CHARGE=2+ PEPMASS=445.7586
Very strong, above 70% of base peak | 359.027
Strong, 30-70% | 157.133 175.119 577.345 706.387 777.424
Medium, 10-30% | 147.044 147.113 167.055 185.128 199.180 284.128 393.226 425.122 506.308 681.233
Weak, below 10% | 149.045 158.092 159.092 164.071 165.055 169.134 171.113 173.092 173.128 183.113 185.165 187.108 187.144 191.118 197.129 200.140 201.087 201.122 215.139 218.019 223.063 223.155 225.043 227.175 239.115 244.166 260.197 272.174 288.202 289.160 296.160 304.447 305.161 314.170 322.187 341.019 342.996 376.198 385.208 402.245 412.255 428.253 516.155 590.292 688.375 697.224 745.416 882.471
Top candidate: LAEALAFR
Match probability: 0.99
Elemental formula: C41H67N11O11
Theoretical neutral mass: 889.5022 Da
Explained intensity: 43%
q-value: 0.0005
Protein: Integrator complex subunit 1 (INTS1, Q8N201)
Residues: 1504-1511
Organism: Homo sapiens
Marked peaks: {"157.133": "a2", "158.092": "y1-NH3", "173.092": "internal AE-CO", "175.119": "y1", "185.128": "b2", "201.087": "internal AE", "296.160": "b3-H2O", "305.161": "y2-NH3", "314.170": "b3", "322.187": "y2", "376.198": "y3-NH3", "385.208": "b4", "393.226": "y3", "506.308": "y4", "577.345": "y5", "688.375": "y6-H2O", "706.387": "y6", "777.424": "y7"}

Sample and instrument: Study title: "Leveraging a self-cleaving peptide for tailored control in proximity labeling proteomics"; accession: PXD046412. The biological source of the sample is Homo sapiens. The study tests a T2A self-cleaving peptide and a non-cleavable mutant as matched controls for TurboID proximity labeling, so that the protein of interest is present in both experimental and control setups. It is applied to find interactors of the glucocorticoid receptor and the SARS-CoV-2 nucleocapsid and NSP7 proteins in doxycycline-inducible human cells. Sample conditions: material: cells; extract: streptavidin pull-down of biotinylated proteins. Proteolytic enzyme: trypsin. Measurements were performed with Q Exactive HF as the instrument. These are deconvoluted peaks, so an ion of higher charge, the precursor included, can appear at its 1+ m/z.